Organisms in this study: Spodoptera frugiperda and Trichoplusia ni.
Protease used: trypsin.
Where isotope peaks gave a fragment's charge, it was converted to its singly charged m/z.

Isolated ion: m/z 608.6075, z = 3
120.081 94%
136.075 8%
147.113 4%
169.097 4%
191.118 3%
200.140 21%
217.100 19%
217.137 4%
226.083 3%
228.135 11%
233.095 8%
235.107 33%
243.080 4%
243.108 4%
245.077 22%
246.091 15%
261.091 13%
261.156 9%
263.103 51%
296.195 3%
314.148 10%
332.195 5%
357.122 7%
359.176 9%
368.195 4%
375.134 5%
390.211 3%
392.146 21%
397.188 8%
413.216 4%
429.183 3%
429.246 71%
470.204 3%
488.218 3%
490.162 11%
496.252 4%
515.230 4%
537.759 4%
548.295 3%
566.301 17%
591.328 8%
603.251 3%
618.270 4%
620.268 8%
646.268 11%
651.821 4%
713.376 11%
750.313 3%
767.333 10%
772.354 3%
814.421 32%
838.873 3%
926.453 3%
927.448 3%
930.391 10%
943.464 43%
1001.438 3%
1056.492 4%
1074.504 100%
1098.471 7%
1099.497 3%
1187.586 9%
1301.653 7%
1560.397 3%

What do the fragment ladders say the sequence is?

Precursor m/z 608.6075, charge 3+, neutral mass 1822.801 Da.

The y series goes from the C-terminus, and its starting value is water plus a proton (19.018):
y1 147.113: +128.095 = K
y2 261.156: +114.043 = N
y3 332.195: +71.039 = A
y4 429.246: +97.051 = P
y5 566.301: +137.055 = H
y6 713.376: +147.075 = F
y7 814.421: +101.045 = T
y8 943.464: +129.043 = E
y9 1074.504: +131.040 = M
y10 1187.586: +113.082 = L/I
Subtracting the last y ion from MH+: 636.22 = an unassigned stretch

The b-ion series, read from the N-terminus, with a start of 1.007 (one proton):
b2 263.103: +262.096 = a gap that fits D + F, or M + M (order open)
b3 392.146: +129.043 = E
b 750.313: +358.167 = an unassigned stretch

From b 392.146, y 1187.586 and the neutral mass: 245.08 = a gap that fits M + N (order open)

That gives [gap 262.096]E[gap 245.08]LMETFHPANK; these steps do not settle the rest. L stands for leucine or isoleucine, which have the same mass.

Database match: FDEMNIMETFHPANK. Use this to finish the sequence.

The gap of 262.096 is FD, calculated 262.095.
The gap of 245.08 is MN, calculated 245.083.
The peptide's calculated mass is 1822.802 Da.

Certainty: secure, 99%
Peak assignments: [(120.081, "immonium F"), (147.113, "y1"), (169.097, "PA internal"), (200.140, "NI-CO internal"), (228.135, "NI internal"), (233.095, "EM-CO internal"), (235.107, "a2"), (243.080, "EM-H2O internal"), (245.077, "DE internal"), (246.091, "MN internal"), (261.091, "EM internal"), (261.156, "y2"), (263.103, "b2"), (332.195, "y3"), (357.122, "EMN-H2O internal"), (359.176, "MNI internal"), (375.134, "EMN internal"), (392.146, "b3"), (429.246, "y4"), (488.218, "EMNI internal"), (490.162, "DEMN internal"), (537.759, "y9++"), (566.301, "y5"), (713.376, "y6"), (750.313, "b6"), (772.354, "y13-H2O++"), (814.421, "y7"), (838.873, "y14++"), (943.464, "y8"), (1056.492, "y9-H2O"), (1074.504, "y9"), (1187.586, "y10")]